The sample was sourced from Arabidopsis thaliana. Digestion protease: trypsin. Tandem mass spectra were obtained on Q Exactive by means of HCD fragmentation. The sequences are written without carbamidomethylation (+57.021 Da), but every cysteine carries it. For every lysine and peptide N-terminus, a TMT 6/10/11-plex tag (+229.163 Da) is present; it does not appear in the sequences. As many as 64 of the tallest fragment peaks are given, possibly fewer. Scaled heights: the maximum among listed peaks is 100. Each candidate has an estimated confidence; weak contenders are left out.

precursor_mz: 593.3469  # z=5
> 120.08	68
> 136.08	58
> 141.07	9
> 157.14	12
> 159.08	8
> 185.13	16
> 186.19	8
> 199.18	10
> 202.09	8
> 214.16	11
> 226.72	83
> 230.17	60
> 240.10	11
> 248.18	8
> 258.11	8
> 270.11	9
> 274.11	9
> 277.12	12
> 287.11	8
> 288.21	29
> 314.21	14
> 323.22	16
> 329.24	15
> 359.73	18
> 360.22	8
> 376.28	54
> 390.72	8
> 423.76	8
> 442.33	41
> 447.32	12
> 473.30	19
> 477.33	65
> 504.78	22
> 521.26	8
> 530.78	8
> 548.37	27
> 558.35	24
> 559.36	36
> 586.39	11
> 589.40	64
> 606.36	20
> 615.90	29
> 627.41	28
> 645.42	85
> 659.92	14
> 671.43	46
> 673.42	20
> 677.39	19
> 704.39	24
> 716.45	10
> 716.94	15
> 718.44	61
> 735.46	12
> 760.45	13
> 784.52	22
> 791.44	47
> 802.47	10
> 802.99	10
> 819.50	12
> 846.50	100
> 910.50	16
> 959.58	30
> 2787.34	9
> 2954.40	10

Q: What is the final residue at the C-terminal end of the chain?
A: That is lysine (K).

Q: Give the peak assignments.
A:
120.08: imm. F
141.07: internal AS-H2O
157.14: internal IA-CO
159.08: internal AS
185.13: internal IA
202.09: internal NS
230.17: intact tag
240.10: internal EQ-H2O
258.11: internal EQ
274.11: internal SEG
277.12: internal FE
287.11: internal GDN
314.21: y4-H2O 2+
323.22: y4 2+
329.24: b1
376.28: y1
442.33: b2
473.30: internal KD
477.33: y2
548.37: y3
559.36: y6 2+
586.39: internal LKD
589.40: b3
615.90: y7 2+
627.41: y4-H2O
645.42: y4
673.42: internal SLKD
716.45: y9 2+
718.44: b4
760.45: y5
802.47: y11 2+
802.99: y11 2+ isotope
846.50: b5
910.50: y13 2+
959.58: b6

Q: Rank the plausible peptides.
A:
* VLFEQIIASEGDNSLKDPATK (0.99)

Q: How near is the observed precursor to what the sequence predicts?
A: Calculation gives m/z 593.3399, hence an error of +11.8 ppm.

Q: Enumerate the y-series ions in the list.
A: y1, y2, y3, y4, y5, y6, y7, y9, y11 and y13.

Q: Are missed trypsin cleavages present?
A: 1, namely after K16.